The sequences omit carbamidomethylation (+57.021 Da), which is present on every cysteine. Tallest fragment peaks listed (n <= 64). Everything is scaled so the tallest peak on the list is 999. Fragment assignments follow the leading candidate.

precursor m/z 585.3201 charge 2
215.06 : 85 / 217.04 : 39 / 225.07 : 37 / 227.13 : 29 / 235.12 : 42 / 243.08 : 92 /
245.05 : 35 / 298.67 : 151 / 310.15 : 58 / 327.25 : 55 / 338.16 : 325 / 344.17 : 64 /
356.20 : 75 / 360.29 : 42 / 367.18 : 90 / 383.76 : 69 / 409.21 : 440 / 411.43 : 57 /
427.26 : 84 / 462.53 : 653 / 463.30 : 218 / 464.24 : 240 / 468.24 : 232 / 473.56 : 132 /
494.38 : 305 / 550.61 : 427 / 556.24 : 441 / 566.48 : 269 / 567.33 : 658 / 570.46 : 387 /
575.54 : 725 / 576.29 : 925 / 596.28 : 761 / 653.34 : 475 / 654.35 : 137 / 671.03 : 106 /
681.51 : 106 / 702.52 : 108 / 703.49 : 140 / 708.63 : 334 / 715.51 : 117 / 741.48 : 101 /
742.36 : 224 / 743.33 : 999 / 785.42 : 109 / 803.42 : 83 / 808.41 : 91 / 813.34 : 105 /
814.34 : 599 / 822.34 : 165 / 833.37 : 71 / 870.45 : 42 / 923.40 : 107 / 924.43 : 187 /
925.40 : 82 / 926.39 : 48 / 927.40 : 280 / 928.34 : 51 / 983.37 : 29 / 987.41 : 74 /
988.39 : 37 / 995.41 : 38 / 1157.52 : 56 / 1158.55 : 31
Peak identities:
367.18 y(3) +SEK(+4)
468.24 y(4) +T
596.28 y(5) +Q
298.67 y(5)++
743.33 y(6) +F
814.34 y(7) +A
927.40 y(8) +L
464.24 y(8)++
243.08 b(2) +EL
356.20 b(3) +L
427.26 b(4) +A
803.42 b(7) +FQT
225.07 b(2)-H2O
338.16 b(3)-H2O
409.21 b(4)-H2O
556.24 b(5)-H2O
785.42 b(7)-H2O
215.06 a(2)
576.29 precursor-H2O++
928.34 y(8) isotope
Sequence: ELLAFQTSEK(+4)
Assignment confidence: 99%
Calculated monoisotopic mass: 1168.6278 Da | Mass error: -1.8 ppm | Matched intensity: 46% | Bonds covered: 6 of 9 | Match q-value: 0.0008 | Neutral mass: 1168.626 Da | Order not shown by the fragments: E1-L2, S8-K10

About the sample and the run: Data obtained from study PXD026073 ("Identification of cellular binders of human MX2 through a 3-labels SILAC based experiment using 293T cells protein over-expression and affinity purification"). The sample under study is from Homo sapiens. Digestion protease: trypsin. Tandem mass spectra were obtained on LTQ Orbitrap Velos. Fragment m/z values are accurate only to about 0.5.